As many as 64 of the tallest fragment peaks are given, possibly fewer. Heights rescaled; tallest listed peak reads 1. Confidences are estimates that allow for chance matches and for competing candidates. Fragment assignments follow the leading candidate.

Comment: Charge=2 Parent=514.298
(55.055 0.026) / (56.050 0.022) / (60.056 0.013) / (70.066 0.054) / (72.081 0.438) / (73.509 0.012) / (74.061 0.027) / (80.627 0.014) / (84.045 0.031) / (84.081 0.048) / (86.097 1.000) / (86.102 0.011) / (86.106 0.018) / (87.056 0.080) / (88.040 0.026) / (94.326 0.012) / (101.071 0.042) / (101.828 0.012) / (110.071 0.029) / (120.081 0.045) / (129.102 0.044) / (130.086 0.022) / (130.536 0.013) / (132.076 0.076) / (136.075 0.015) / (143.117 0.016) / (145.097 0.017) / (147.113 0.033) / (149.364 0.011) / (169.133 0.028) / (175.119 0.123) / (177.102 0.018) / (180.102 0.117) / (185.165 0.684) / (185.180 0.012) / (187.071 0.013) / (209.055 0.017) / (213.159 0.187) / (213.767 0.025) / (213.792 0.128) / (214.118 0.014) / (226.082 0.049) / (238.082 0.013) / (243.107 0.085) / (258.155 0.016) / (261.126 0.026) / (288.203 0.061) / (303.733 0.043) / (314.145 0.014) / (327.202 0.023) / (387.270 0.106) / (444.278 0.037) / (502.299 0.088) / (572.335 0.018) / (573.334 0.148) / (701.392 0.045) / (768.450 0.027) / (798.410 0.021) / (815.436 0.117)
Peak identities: imm V at 72.081 | imm Q-NH3 at 84.045 | imm L/I at 86.097 | imm N at 87.056 | imm D at 88.040 | imm Q at 101.071 | y(1) at 175.119 | a(2) at 185.165 | int. AD at 187.071 | b(2) at 213.159 | int. VN at 214.118 | int. NQ at 243.107 | y(2) at 288.203 | int. NQA at 314.145 | b(3) at 327.202 | y(3) at 387.270 | y(4) at 502.299 | y(5) at 573.334 | y(6) at 701.392 | y(7)-NH3 at 798.410 | y(7) at 815.436
Peptide: LVNQADVLR - 99%
Calculated mass: 1026.5822 Da; Matched intensity: 74%; Order not shown by the fragments: L1-V2

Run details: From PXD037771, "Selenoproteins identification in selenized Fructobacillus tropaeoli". The sample under study is from Fructobacillus tropaeoli. The study examines how the lactic acid bacterium Fructobacillus tropaeoli CRL 2034 makes selenoproteins. Cells were grown with 0 or 5 ppm selenium, and their cell-free extracts were separated by size-exclusion chromatography with selenium detection by ICP-MS. The main selenium peak was then digested and analysed by shotgun proteomics. Sample details: strain: CRL 2034; material: cell-free extract; medium: MRSf; time: 24 h growth; extract: size-exclusion chromatography selenium peak fraction, trypsin digest. Digestion protease: trypsin. The peptide ions were fragmented by HCD; the mass spectrometer was Q Exactive HF.